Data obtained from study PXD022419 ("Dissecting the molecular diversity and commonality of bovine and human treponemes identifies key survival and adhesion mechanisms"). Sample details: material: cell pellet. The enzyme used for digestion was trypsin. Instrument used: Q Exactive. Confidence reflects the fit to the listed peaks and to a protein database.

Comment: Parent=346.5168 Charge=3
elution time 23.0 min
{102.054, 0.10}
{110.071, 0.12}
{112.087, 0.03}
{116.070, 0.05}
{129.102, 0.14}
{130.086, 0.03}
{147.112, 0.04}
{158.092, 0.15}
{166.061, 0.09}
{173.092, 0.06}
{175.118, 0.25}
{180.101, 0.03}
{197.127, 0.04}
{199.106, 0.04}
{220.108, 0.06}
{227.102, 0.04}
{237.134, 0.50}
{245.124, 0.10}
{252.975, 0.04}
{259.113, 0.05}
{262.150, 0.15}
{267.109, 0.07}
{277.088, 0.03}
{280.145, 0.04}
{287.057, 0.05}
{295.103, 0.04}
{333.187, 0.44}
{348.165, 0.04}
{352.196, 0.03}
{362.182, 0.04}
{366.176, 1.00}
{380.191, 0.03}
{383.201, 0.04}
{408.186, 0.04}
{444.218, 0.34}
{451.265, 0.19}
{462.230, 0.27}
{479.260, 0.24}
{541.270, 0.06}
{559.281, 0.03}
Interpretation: VHEIPEASR
Probability: 99%
Other possibilities: n/a
Chemical formula: C44H72N14O15
Calculated monoisotopic mass: 1036.5302 Da
Mass error: -1.5 ppm
Share of listed intensity explained: 83%
Backbone bonds with an ion: 7 of 8
Residues the ladder does not order: V1-H2
Peak assignments: 175.118 = y1 | 262.150 = y2 | 333.187 = y3 | 462.230 = y4 | 559.281 = y5 | 280.145 = y5++ | 237.134 = b2 | 366.176 = b3 | 479.260 = b4 | 158.092 = y1-NH3 | 245.124 = y2-NH3 | 444.218 = y4-H2O | 541.270 = y5-H2O | 348.165 = b3-H2O | 451.265 = a4 | 199.106 = PE-CO internal | 227.102 = PE internal | 267.109 = HE internal | 362.182 = HEI-H2O internal | 380.191 = HEI internal | 102.054 = immonium E | 110.071 = immonium H | 112.087 = immonium R-NH3